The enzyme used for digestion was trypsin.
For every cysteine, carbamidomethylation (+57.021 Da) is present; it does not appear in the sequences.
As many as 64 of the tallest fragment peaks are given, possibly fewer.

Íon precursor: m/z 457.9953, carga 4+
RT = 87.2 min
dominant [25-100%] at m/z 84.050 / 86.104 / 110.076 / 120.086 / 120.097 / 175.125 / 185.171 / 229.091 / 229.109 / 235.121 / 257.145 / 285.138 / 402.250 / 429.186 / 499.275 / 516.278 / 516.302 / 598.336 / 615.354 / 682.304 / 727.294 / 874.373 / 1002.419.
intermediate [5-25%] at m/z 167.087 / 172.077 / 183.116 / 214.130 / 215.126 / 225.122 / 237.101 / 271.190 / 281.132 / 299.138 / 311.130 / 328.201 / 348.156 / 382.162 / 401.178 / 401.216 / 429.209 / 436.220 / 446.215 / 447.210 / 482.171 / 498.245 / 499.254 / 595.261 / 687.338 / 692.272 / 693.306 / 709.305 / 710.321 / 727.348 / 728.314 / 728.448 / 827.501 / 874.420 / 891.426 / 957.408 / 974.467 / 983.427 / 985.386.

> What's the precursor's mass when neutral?
1827.952 Da, calculated as (m/z − 1.00728) × 4.

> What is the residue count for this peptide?
17 amino acid residues.

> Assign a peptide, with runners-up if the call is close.
GSFHPSNFQVLVNGGIR
Chance of being right: 0.99

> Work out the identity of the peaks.
175.13 = y1; 229.09 = int NGG; 299.14 = int PSN; 328.20 = y3-NH3; 402.25 = y4; 429.19 = b4; 499.25 = y5-NH3; 516.28 = y5; 595.26 = b6-H2O; 598.34 = y6-NH3; 615.35 = y6; 709.31 = b7-H2O; 727.29 = b7; 728.45 = y7; 827.50 = y8; 874.37 = b8; 985.39 = b9-NH3; 1002.42 = b9

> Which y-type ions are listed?
y1, y4, y5, y6, y7 and y8.